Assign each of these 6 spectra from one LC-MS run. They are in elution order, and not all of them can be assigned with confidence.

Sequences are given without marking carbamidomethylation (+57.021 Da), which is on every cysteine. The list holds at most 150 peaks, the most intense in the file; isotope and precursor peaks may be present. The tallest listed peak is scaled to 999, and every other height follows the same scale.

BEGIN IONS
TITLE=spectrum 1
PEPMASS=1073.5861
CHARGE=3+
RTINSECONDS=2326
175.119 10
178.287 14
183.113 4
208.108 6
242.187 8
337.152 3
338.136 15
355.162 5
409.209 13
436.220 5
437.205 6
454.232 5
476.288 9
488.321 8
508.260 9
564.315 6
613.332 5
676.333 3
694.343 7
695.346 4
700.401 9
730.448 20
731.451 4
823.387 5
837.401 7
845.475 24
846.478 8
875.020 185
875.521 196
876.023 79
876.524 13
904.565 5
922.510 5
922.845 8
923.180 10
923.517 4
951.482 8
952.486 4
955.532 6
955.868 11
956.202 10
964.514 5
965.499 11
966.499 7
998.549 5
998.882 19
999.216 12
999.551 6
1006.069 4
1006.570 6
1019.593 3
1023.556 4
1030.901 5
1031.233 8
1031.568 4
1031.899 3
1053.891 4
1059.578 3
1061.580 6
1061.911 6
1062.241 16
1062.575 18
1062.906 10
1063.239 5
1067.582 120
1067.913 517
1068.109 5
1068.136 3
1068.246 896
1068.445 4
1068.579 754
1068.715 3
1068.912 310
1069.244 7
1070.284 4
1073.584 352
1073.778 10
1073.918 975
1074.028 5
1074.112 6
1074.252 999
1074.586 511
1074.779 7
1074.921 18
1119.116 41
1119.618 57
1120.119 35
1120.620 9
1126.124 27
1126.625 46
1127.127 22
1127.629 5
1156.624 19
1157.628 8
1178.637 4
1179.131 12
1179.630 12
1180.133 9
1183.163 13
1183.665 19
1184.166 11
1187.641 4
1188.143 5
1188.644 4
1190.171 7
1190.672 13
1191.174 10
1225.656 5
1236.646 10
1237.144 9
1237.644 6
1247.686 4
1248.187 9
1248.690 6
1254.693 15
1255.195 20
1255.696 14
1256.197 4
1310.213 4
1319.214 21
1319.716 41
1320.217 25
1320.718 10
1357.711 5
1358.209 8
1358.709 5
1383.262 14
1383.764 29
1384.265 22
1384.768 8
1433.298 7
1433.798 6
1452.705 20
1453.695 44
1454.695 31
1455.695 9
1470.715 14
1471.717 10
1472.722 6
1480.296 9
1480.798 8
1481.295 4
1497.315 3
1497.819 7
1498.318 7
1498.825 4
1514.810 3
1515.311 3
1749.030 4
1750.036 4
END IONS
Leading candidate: QPEVKEE[Methyl]KPEFDPILLRPVDDLELTVR
Posterior probability: 15%
Other contenders: QPEVKEEKPE[Methyl]FDPILLRPVDDLELTVR (prob. 15%); QPEVKEEKPEFD[Methyl]PILLRPVDDLELTVR (prob. 5%); none of these (prob. 65%)
Same sequence; the site is what is uncertain.
Ions assigned (first sequence): 175.119 is y1; 208.108 is b2-H2O; 337.152 is b3-H2O; 338.136 is b3-NH3; 355.162 is b3; 436.220 is b4-H2O; 437.205 is b4-NH3; 454.232 is b4; 488.321 is y4; 564.315 is b5-H2O; 694.343 is b6-NH3; 695.346 is b6-NH3 M+1; 730.448 is y6; 731.451 is y6 M+1; 837.401 is b7-NH3; 845.475 is y7; 846.478 is y7 M+1; 875.020 is y15^2; 875.521 is y15^2 M+1; 876.023 is y15^2 M+2; 876.524 is y15^2 M+3; 955.532 is y24^3; 955.868 is y24^3 M+1; 956.202 is y24^3 M+2; 964.514 is b8-H2O; 965.499 is b8-NH3; 966.499 is b8-NH3 M+1; 998.549 is y25^3; 1006.069 is y17^2; 1006.570 is y17^2 M+1; 1023.556 is b17-NH3^2; 1030.901 is y26^3; 1031.233 is y26^3 M+1; 1031.568 is y26^3 M+2; 1031.899 is y26^3 M+3; 1059.578 is y9; 1067.582 is p-H2O^3; 1067.913 is p-NH3^3; 1068.246 is p-NH3^3 M+1; 1068.579 is p-NH3^3 M+2; 1068.912 is p-NH3^3 M+3; 1073.584 is p^3; 1073.918 is p^3 M+1; 1074.252 is p^3 M+2; 1074.586 is p^3 M+3; 1119.116 is y19^2; 1119.618 is y19^2 M+1; 1120.119 is y19^2 M+2; 1120.620 is y19^2 M+3; 1156.624 is y10; 1157.628 is y10 M+1; 1178.637 is b20-H2O^2; 1179.131 is b20-NH3^2; 1179.630 is b20-NH3^2 M+1; 1180.133 is b20-NH3^2 M+2; 1183.163 is y20^2; 1183.665 is y20^2 M+1; 1184.166 is y20^2 M+2; 1187.641 is b20^2; 1188.143 is b20^2 M+1; 1188.644 is b20^2 M+2; 1236.646 is b21-NH3^2; 1237.144 is b21-NH3^2 M+1; 1237.644 is b21-NH3^2 M+2; 1254.693 is y21^2; 1255.195 is y21^2 M+1; 1255.696 is y21^2 M+2; 1256.197 is y21^2 M+3; 1310.213 is y22-H2O^2; 1319.214 is y22^2; 1319.716 is y22^2 M+1; 1320.217 is y22^2 M+2; 1320.718 is y22^2 M+3; 1357.711 is b23-NH3^2; 1358.209 is b23-NH3^2 M+1; 1358.709 is b23-NH3^2 M+2; 1383.262 is y23^2; 1383.764 is y23^2 M+1; 1384.265 is y23^2 M+2; 1384.768 is y23^2 M+3; 1452.705 is b12-H2O; 1453.695 is b12-NH3; 1454.695 is b12-NH3 M+1; 1455.695 is b12-NH3 M+2; 1470.715 is b12; 1471.717 is b12 M+1; 1472.722 is b12 M+2; 1497.315 is y25^2; 1497.819 is y25^2 M+1; 1498.318 is y25^2 M+2; 1498.825 is y25^2 M+3; 1749.030 is y15; 1750.036 is y15 M+1

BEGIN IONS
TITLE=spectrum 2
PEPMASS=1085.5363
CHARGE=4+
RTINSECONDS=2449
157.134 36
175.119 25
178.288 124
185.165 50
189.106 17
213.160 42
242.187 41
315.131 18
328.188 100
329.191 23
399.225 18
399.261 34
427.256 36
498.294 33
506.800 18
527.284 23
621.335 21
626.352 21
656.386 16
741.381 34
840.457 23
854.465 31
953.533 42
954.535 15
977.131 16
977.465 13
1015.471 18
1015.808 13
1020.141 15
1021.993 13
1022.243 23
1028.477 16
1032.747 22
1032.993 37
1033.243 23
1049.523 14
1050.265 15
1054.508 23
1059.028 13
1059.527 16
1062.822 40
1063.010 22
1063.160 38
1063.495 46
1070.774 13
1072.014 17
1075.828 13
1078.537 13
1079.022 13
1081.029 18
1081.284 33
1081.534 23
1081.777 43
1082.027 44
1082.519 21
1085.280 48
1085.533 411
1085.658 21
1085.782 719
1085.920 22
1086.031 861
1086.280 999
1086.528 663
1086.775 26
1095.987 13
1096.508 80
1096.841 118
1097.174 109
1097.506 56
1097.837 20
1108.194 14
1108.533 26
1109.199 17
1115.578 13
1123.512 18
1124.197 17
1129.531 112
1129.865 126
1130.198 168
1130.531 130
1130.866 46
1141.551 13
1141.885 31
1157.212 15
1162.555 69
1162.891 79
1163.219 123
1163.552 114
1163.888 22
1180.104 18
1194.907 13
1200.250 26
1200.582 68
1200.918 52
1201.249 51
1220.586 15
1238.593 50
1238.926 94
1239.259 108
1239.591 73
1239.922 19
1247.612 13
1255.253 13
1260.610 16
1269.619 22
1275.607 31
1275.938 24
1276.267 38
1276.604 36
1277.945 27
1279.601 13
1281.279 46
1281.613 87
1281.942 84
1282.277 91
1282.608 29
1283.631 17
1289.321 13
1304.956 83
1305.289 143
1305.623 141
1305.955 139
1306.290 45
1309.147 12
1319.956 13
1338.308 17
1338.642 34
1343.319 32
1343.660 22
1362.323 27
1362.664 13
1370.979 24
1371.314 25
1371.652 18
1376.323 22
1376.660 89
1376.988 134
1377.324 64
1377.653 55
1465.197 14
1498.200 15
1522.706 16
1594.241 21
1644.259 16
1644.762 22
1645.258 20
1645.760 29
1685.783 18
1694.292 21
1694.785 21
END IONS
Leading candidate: LVDVAQDLVVTE[Methyl]DDCGTHEGIMM[Oxidation]TPVIEGGDVKEPLRDR
Posterior probability: 10%
Other contenders: LVDVAQDLVVTE[Methyl]DDCGTHEGIM[Oxidation]MTPVIEGGDVKEPLRDR (prob. 10%); LVDVAQDLVVTEDDCGTHE[Methyl]GIM[Oxidation]MTPVIEGGDVKEPLRDR (prob. 10%); none of these (prob. 70%)
Same sequence; the site is what is uncertain.
Ions assigned (first sequence): 175.119 is y1; 185.165 is a2; 213.160 is b2; 315.131 is int(AQD); 328.188 is b3; 329.191 is b3 M+1; 399.225 is int(VIEG); 399.261 is a4; 427.256 is b4; 498.294 is b5; 506.800 is y8^2; 621.335 is y11^2; 626.352 is b6; 656.386 is y5; 741.381 is b7; 840.457 is y15^2; 854.465 is b8; 953.533 is b9; 954.535 is b9 M+1; 1062.822 is y28^3; 1063.160 is y28^3 M+1; 1063.495 is y28^3 M+2; 1081.029 is p-H2O^4; 1081.284 is p-NH3^4; 1081.534 is p-NH3^4 M+1; 1081.777 is p-NH3^4 M+2; 1082.027 is p-NH3^4 M+3; 1085.533 is p^4; 1085.782 is p^4 M+1; 1086.031 is p^4 M+2; 1086.280 is p^4 M+3; 1096.508 is y29^3; 1096.841 is y29^3 M+1; 1097.174 is y29^3 M+2; 1097.506 is y29^3 M+3; 1129.531 is y30^3; 1129.865 is y30^3 M+1; 1130.198 is y30^3 M+2; 1130.531 is y30^3 M+3; 1162.555 is y31^3; 1162.891 is y31^3 M+1; 1163.219 is y31^3 M+2; 1163.552 is y31^3 M+3; 1200.250 is y32^3; 1200.582 is y32^3 M+1; 1200.918 is y32^3 M+2; 1201.249 is y32^3 M+3; 1238.593 is y33^3; 1238.926 is y33^3 M+1; 1239.259 is y33^3 M+2; 1239.591 is y33^3 M+3; 1281.279 is y34^3; 1281.613 is y34^3 M+1; 1281.942 is y34^3 M+2; 1282.277 is y34^3 M+3; 1304.956 is y35^3; 1305.289 is y35^3 M+1; 1305.623 is y35^3 M+2; 1305.955 is y35^3 M+3; 1376.323 is y37^3; 1376.660 is y37^3 M+1; 1376.988 is y37^3 M+2; 1377.324 is y37^3 M+3; 1644.259 is y29^2; 1644.762 is y29^2 M+1; 1645.258 is y29^2 M+2; 1645.760 is y29^2 M+3

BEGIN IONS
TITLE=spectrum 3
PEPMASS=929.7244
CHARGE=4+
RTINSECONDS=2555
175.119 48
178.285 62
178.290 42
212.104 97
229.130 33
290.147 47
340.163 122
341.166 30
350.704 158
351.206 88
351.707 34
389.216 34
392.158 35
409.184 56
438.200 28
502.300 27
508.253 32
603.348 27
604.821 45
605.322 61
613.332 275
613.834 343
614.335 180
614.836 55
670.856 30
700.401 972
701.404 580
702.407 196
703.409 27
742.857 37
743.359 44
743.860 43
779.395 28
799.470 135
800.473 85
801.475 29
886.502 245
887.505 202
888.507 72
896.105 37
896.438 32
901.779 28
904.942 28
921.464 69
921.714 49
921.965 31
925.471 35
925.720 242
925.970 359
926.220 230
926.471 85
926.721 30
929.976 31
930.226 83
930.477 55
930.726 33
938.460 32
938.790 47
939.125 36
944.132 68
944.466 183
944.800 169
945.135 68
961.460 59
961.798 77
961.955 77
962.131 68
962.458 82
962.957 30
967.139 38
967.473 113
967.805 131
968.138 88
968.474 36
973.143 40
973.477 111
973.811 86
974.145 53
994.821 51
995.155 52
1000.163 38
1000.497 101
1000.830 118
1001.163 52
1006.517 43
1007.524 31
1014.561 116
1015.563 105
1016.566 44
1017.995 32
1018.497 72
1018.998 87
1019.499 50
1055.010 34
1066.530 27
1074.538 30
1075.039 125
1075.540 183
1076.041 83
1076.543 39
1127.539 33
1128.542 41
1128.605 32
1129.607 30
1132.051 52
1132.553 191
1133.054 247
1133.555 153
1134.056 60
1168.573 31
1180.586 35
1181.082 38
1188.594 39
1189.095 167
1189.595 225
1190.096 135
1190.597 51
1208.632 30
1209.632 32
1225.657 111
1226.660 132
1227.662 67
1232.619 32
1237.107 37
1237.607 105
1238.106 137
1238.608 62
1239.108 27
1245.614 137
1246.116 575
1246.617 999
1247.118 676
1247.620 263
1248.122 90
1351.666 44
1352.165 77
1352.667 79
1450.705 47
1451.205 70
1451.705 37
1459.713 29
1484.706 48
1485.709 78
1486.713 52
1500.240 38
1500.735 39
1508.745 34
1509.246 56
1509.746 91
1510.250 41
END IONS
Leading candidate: GVSFEIEHVEKDNPPQDLIDLNPNQSVPTLVDR as its M+1 isotope
Posterior probability: 85%
Other contenders: none of these (prob. 15%)
Bond coverage: 18 of 32
Ions assigned: 175.119 is y1; 290.147 is y2; 340.163 is int(PNQ); 341.166 is int(PNQ) M+1; 350.704 is y6^2; 351.206 is y6^2 M+1; 351.707 is y6^2 M+2; 389.216 is y3; 438.200 is int(PPQD); 502.300 is y4; 603.348 is y5; 604.821 is y11-NH3^2; 605.322 is y11-NH3^2 M+1; 613.332 is y11^2; 613.834 is y11^2 M+1; 614.335 is y11^2 M+2; 614.836 is y11^2 M+3; 700.401 is y6; 701.404 is y6 M+1; 702.407 is y6 M+2; 703.409 is y6 M+3; 742.857 is b13^2; 743.359 is b13^2 M+1; 743.860 is b13^2 M+2; 799.470 is y7; 800.473 is y7 M+1; 801.475 is y7 M+2; 886.502 is y8; 887.505 is y8 M+1; 888.507 is y8 M+2; 961.460 is b17^2; 961.955 is b17^2 M+1; 962.458 is b17^2 M+2; 962.957 is b17^2 M+3; 1014.561 is y9; 1015.563 is y9 M+1; 1016.566 is y9 M+2; 1017.995 is b18^2; 1018.497 is b18^2 M+1; 1018.998 is b18^2 M+2; 1019.499 is b18^2 M+3; 1074.538 is b19^2; 1075.039 is b19^2 M+1; 1075.540 is b19^2 M+2; 1076.041 is b19^2 M+3; 1127.539 is b10; 1128.542 is b10 M+1; 1128.605 is y10; 1129.607 is y10 M+1; 1132.051 is b20^2; 1132.553 is b20^2 M+1; 1133.054 is b20^2 M+2; 1133.555 is b20^2 M+3; 1188.594 is b21^2; 1189.095 is b21^2 M+1; 1189.595 is b21^2 M+2; 1190.096 is b21^2 M+3; 1208.632 is y11-NH3; 1209.632 is y11-NH3 M+1; 1225.657 is y11; 1226.660 is y11 M+1; 1227.662 is y11 M+2; 1237.107 is b22-NH3^2; 1237.607 is b22-NH3^2 M+1; 1238.106 is b22-NH3^2 M+2; 1238.608 is b22-NH3^2 M+3; 1245.614 is b22^2; 1246.116 is b22^2 M+1; 1246.617 is b22^2 M+2; 1247.118 is b22^2 M+3; 1484.706 is b13; 1485.709 is b13 M+1; 1486.713 is b13 M+2

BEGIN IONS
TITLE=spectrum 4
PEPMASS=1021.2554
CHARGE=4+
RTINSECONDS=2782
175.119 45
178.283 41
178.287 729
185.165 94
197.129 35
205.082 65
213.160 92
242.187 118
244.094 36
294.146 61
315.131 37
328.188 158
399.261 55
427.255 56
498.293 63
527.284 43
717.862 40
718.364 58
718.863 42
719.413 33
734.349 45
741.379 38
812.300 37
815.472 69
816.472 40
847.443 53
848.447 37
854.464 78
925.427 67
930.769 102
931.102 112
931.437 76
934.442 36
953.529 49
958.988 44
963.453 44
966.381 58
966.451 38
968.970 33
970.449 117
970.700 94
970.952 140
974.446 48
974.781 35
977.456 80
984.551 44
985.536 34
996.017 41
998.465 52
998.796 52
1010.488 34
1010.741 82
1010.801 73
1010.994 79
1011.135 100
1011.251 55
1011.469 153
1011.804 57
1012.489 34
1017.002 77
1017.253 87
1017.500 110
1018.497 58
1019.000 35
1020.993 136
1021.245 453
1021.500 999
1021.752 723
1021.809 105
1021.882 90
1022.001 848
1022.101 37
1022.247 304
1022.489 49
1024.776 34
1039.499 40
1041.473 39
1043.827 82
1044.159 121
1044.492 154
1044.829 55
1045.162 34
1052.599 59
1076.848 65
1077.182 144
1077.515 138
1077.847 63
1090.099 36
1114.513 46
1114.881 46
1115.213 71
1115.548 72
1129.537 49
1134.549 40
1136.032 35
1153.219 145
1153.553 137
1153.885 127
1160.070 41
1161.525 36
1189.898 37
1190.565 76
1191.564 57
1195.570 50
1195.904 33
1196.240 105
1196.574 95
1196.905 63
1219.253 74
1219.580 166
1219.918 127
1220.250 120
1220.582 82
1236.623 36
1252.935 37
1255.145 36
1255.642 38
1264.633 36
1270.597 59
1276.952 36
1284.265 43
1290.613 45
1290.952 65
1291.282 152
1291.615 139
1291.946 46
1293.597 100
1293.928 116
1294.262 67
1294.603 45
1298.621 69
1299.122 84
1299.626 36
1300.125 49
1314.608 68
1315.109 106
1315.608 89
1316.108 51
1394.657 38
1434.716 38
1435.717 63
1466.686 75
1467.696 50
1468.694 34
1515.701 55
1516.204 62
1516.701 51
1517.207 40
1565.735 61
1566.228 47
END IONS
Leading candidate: unknown

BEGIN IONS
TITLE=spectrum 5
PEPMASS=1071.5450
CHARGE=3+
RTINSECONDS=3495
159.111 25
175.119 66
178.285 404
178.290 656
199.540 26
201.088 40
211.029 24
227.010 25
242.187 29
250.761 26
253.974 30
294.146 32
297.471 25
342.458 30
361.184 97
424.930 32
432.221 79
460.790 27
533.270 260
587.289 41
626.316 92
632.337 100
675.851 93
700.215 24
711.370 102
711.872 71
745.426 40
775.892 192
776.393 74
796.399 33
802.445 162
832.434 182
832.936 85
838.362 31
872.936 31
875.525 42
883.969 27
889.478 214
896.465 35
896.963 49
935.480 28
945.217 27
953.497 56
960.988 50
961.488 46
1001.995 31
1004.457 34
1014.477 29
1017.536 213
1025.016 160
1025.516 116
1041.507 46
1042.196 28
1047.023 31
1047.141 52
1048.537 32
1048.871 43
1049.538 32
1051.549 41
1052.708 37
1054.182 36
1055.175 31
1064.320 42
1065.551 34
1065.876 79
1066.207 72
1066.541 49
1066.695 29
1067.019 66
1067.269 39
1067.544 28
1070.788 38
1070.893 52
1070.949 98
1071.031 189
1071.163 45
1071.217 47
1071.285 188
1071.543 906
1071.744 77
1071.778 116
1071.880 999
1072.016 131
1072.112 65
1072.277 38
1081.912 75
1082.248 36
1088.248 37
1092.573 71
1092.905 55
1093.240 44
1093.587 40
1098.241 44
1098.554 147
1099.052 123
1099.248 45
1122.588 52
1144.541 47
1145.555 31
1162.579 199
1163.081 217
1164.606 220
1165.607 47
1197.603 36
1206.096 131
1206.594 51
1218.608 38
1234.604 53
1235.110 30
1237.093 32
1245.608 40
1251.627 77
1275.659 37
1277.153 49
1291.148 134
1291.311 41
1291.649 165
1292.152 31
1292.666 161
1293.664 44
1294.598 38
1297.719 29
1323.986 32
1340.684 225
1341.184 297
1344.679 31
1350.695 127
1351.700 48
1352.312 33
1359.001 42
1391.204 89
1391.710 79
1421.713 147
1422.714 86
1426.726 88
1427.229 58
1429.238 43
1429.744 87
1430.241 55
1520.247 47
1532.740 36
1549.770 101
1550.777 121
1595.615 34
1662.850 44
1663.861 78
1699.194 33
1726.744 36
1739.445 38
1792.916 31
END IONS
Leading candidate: KHE[Methyl]IISEAEAEVAEIQEQFQSGLVTAGER
Posterior probability: 25%
Other contenders: KHEIISE[Methyl]AEAEVAEIQEQFQSGLVTAGER (prob. 25%); KHEIISEAE[Methyl]AEVAEIQEQFQSGLVTAGER (prob. 25%); K[Methyl]HEIISEAEAEVAEIQEQFQSGLVTAGER (prob. 5%)
Same sequence; the site is what is uncertain.
Ions assigned (first sequence): 175.119 is y1; 201.088 is int(EA); 361.184 is y3; 432.221 is y4; 533.270 is y5; 626.316 is b11^2; 632.337 is y6; 675.851 is b12^2; 711.370 is b13^2; 711.872 is b13^2 M+1; 745.426 is y7; 775.892 is b14^2; 776.393 is b14^2 M+1; 802.445 is y8; 832.434 is b15^2; 832.936 is b15^2 M+1; 889.478 is y9; 896.465 is b16^2; 896.963 is b16^2 M+1; 935.480 is y26^3; 960.988 is b17^2; 961.488 is b17^2 M+1; 1017.536 is y10; 1025.016 is b18^2; 1025.516 is b18^2 M+1; 1051.549 is b9; 1065.551 is p-H2O^3; 1065.876 is p-NH3^3; 1066.207 is p-NH3^3 M+1; 1066.541 is p-NH3^3 M+2; 1071.543 is p^3; 1071.880 is p^3 M+1; 1098.554 is b19^2; 1099.052 is b19^2 M+1; 1122.588 is b10; 1162.579 is b20^2; 1163.081 is b20^2 M+1; 1164.606 is y11; 1165.607 is y11 M+1; 1206.096 is b21^2; 1206.594 is b21^2 M+1; 1234.604 is b22^2; 1235.110 is b22^2 M+1; 1237.093 is y23-H2O^2; 1251.627 is b11; 1291.148 is b23^2; 1291.649 is b23^2 M+1; 1292.152 is b23^2 M+2; 1340.684 is b24^2; 1341.184 is b24^2 M+1; 1350.695 is b12; 1351.700 is b12 M+1; 1391.204 is b25^2; 1391.710 is b25^2 M+1; 1426.726 is b26^2; 1427.229 is b26^2 M+1; 1549.770 is y14; 1550.777 is b14; 1662.850 is y15; 1663.861 is b15

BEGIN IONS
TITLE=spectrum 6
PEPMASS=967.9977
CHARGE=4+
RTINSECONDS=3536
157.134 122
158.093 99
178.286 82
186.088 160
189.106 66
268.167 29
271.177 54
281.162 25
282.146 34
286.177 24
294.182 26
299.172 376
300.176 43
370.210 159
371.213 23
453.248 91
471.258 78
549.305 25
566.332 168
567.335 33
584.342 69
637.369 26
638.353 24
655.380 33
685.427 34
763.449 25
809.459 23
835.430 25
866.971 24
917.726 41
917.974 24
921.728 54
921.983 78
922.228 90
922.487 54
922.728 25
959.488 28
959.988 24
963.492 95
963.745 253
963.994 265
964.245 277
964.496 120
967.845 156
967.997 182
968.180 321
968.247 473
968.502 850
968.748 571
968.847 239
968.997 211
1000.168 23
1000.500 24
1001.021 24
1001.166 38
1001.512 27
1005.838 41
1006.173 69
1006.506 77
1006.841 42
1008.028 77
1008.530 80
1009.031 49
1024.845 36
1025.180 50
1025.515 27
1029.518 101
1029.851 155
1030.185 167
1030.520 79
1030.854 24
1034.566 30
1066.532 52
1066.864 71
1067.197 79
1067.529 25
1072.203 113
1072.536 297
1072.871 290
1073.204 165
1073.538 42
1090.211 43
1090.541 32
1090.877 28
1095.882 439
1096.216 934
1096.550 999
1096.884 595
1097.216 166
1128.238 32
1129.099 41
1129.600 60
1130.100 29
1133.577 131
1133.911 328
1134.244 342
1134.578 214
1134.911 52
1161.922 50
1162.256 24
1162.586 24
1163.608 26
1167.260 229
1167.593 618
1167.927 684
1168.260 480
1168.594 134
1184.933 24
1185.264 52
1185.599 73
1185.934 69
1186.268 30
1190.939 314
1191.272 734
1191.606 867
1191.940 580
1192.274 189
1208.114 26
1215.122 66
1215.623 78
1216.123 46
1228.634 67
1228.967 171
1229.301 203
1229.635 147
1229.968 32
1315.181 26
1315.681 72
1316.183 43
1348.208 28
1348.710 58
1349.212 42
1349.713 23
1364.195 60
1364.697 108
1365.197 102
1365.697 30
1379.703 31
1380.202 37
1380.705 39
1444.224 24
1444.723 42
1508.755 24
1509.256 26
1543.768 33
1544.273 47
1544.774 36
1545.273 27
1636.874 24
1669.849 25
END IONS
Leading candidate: NALATIAQAQEESLGDNKPADDLLNLEGVDR[Methyl]DLAFK
Posterior probability: 45%
Other contenders: NALATIAQAQEESLGDNKPADDLLNLEGVDRD[Methyl]LAFK (prob. 40%); none of these (prob. 15%)
Same sequence; the site is what is uncertain.
Ions assigned (first sequence): 158.093 is a2; 186.088 is b2; 268.167 is int(LAT-H2O); 271.177 is a3; 281.162 is b3-H2O; 282.146 is b3-NH3; 286.177 is int(LAT); 294.182 is y2; 299.172 is b3; 300.176 is b3 M+1; 370.210 is b4; 371.213 is b4 M+1; 453.248 is b5-H2O; 471.258 is b5; 566.332 is b6-H2O; 567.335 is b6-H2O M+1; 584.342 is b6; 637.369 is b7-H2O; 638.353 is b7-NH3; 655.380 is b7; 763.449 is y6; 921.728 is y34^4; 921.983 is y34^4 M+1; 922.228 is y34^4 M+2; 922.487 is y34^4 M+3; 963.492 is p-H2O^4; 963.745 is p-NH3^4; 963.994 is p-NH3^4 M+1; 964.245 is p-NH3^4 M+2; 964.496 is p-NH3^4 M+3; 967.997 is p^4; 968.247 is p^4 M+1; 968.502 is p^4 M+2; 968.748 is p^4 M+3; 1005.838 is y27^3; 1006.173 is y27^3 M+1; 1006.506 is y27^3 M+2; 1006.841 is y27^3 M+3; 1008.028 is y18^2; 1008.530 is y18^2 M+1; 1009.031 is y18^2 M+2; 1029.518 is y28^3; 1029.851 is y28^3 M+1; 1030.185 is y28^3 M+2; 1030.520 is y28^3 M+3; 1034.566 is y9; 1072.203 is y29^3; 1072.536 is y29^3 M+1; 1072.871 is y29^3 M+2; 1073.204 is y29^3 M+3; 1095.882 is y30^3; 1096.216 is y30^3 M+1; 1096.550 is y30^3 M+2; 1096.884 is y30^3 M+3; 1129.099 is y20^2; 1129.600 is y20^2 M+1; 1130.100 is y20^2 M+2; 1133.577 is y31^3; 1133.911 is y31^3 M+1; 1134.244 is y31^3 M+2; 1134.578 is y31^3 M+3; 1163.608 is y10; 1167.260 is y32^3; 1167.593 is y32^3 M+1; 1167.927 is y32^3 M+2; 1168.260 is y32^3 M+3; 1190.939 is y33^3; 1191.272 is y33^3 M+1; 1191.606 is y33^3 M+2; 1191.940 is y33^3 M+3; 1215.122 is y22^2; 1215.623 is y22^2 M+1; 1216.123 is y22^2 M+2; 1228.634 is y34^3; 1228.967 is y34^3 M+1; 1229.301 is y34^3 M+2; 1229.635 is y34^3 M+3; 1315.181 is y24^2; 1315.681 is y24^2 M+1; 1316.183 is y24^2 M+2; 1379.703 is y25^2; 1380.202 is y25^2 M+1; 1380.705 is y25^2 M+2; 1444.224 is y26^2; 1444.723 is y26^2 M+1; 1543.768 is y28^2; 1544.273 is y28^2 M+1; 1544.774 is y28^2 M+2; 1545.273 is y28^2 M+3

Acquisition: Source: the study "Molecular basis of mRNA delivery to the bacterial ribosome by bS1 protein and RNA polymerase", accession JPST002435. Derived from Escherichia coli. The sample: fraction: peptide SEC fraction 5. Digestion protease: trypsin. The instrument was Orbitrap Fusion Lumos, and the fragmentation method was HCD.